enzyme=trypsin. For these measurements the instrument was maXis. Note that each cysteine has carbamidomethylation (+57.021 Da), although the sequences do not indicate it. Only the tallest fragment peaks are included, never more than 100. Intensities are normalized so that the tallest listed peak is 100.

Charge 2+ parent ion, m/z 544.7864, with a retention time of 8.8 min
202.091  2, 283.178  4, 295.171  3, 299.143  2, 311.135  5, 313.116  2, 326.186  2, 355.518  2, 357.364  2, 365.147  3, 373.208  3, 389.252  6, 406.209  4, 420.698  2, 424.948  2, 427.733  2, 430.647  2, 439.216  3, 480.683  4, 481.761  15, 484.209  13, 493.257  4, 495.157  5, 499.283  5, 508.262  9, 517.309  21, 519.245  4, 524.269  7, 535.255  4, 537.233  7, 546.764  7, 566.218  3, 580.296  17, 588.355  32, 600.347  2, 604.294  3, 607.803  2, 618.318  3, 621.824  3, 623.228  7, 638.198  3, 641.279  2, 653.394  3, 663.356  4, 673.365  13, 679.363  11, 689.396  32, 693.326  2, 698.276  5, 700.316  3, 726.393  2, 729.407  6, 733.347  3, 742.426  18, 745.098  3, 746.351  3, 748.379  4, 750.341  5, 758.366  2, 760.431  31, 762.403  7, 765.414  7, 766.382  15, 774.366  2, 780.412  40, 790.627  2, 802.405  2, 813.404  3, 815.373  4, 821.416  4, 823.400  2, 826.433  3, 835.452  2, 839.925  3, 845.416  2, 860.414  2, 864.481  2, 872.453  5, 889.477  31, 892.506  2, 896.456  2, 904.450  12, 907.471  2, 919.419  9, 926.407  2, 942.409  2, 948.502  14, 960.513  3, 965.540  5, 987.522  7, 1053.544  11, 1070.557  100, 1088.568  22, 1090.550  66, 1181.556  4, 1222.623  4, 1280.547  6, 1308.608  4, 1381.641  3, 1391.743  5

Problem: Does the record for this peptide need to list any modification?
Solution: No modifications to list.

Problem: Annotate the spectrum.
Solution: y3+ +TLR (389.252), y4+ +Q (517.309), y5+ +A (588.355), y6+ +T (689.396), y7+ +A (760.431), y8+ +E (889.477), y9+ +A (960.513), y7-H2O+ (742.426), y8-NH3+ (872.453), b3-H2O+ (311.135), b5-NH3+ (484.209), b9-H2O+ (896.456), parent+ (1088.568)

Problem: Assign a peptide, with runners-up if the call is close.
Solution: QAEATAQTLR
How sure: confident

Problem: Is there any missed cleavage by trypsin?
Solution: None.

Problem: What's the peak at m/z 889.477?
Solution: mz=889.477; ion=y8+; description=the last 8 residues (EATAQTLR), charge 1+

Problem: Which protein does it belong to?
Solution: Fibronectin type III domain-containing protein 1 (FNDC1, Q4ZHG4), residues 800 to 809.

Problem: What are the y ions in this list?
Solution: y3, y4, y5, y6, y7, y8 and y9.